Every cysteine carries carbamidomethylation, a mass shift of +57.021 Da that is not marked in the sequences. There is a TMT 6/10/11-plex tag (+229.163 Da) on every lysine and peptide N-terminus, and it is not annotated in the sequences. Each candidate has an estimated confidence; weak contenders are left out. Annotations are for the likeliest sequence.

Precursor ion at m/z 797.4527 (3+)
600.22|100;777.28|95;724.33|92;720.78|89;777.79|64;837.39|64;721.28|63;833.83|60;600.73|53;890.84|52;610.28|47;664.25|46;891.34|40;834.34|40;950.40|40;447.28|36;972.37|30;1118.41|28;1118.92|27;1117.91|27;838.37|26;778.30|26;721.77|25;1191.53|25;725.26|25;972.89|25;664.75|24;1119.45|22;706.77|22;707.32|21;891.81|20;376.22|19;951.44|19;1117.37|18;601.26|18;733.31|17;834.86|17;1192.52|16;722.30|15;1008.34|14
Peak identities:
| m/z | ion |
|---|---|
| 376.22 | y1 +K |
| 447.28 | y2 +A |
| 610.28 | y3 +Y |
| 724.33 | y4 +N |
| 837.39 | y5 +L |
| 950.40 | y6 +L |
| 1191.53 | y8 +QL |
| 600.22 | b6^2 |
| 664.25 | b7^2 +Q |
| 720.78 | b8^2 +L |
| 777.28 | b9^2 +L |
| 833.83 | b10^2 +L |
| 890.84 | b11^2 +N |
| 972.37 | b12^2 +Y |
| 1008.34 | b13^2 +A |
| 707.32 | y4-NH3 |
| 725.26 | y4 M+1 |
| 838.37 | y5 M+1 |
| 951.44 | y6 M+1 |
| 1192.52 | y8 M+1 |
Peptide call: CKAEHDQLLLNYAK
How sure: 99%
PTMs: only the fixed ones; Monoisotopic mass: 2389.3396 Da; Mass error: -1.4 ppm; Share of listed intensity explained: 61%; Bond coverage: 8 of 13; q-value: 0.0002; Protein: Lamin-B1 (LMNB1, P20700); Observed mass: 2389.336 Da; Order taken from the database: C1-D6

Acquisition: Species in the dataset: Homo sapiens and Bos taurus. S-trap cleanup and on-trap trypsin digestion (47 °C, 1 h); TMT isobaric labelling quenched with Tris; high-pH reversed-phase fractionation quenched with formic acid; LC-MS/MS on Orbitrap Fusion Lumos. Experimental condition: strain: MM.1S; material: cells. Enzymatic digestion was performed using trypsin. Fragmentation by CID; spectra measured on Orbitrap Fusion Lumos. Fragment masses are of low resolution, good to about 0.5 m/z.